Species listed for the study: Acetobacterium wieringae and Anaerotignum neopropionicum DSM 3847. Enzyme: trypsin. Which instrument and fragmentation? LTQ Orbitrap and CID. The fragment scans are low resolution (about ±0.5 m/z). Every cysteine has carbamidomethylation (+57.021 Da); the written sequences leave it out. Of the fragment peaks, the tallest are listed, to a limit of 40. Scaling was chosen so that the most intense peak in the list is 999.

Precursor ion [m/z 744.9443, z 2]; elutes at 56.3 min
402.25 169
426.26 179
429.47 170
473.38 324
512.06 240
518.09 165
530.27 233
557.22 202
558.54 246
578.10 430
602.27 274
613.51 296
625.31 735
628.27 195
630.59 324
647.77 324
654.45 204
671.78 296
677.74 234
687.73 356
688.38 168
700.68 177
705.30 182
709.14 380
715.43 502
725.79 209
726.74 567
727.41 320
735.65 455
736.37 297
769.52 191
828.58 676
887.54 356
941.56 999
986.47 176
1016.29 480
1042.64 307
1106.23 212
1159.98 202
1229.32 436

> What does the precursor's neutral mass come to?
The neutral mass is 1487.874 Da, from (m/z − 1.00728) × 2.

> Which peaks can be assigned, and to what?
* 473.38 = y5
* 530.27 = b5-H2O
* 602.27 = y6
* 715.43 = y7
* 735.65 = prec-H2O 2+
* 828.58 = y8
* 887.54 = b8
* 941.56 = y9
* 1042.64 = y10

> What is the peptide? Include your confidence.
EGIFTIILEGGVIK [90%]

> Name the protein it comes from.
MOSC domain protein (ACWI_35490, A0A1F2PEA9, Acetobacterium wieringae), residues 123 to 136.

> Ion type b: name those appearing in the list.
b8.